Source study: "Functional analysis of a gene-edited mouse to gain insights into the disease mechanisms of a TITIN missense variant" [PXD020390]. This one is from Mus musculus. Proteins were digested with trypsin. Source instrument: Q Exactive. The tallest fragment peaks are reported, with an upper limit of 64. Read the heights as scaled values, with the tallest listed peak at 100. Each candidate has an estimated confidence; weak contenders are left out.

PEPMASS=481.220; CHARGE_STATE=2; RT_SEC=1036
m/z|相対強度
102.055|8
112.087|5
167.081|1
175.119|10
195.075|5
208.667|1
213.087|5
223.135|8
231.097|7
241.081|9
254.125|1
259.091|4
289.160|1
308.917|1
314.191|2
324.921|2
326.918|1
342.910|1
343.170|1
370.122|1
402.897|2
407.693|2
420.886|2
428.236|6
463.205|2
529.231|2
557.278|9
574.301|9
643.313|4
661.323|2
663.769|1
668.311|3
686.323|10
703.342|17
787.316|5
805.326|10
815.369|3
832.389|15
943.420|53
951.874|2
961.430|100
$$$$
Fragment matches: 102.055 a1, 112.087 imm(R-NH3), 175.119 y1, 231.097 a2, 241.081 b2-H2O, 259.091 b2, 314.191 y2-NH3, 343.170 y5-H2O 2+, 370.122 b3-H2O, 407.693 y6-H2O 2+, 428.236 y3-NH3, 529.231 int(EENR), 557.278 y4-NH3, 574.301 y4, 686.323 y5-NH3, 703.342 y5, 787.316 b6, 815.369 y6-NH3, 832.389 y6, 961.430 prec
Candidate sequences:
1. EEEENRR | 95%
Modified residues: none | Theoretical neutral mass: 960.4261 Da | Taxon: Mus musculus | Order not fixed by the main ion series: E4-R6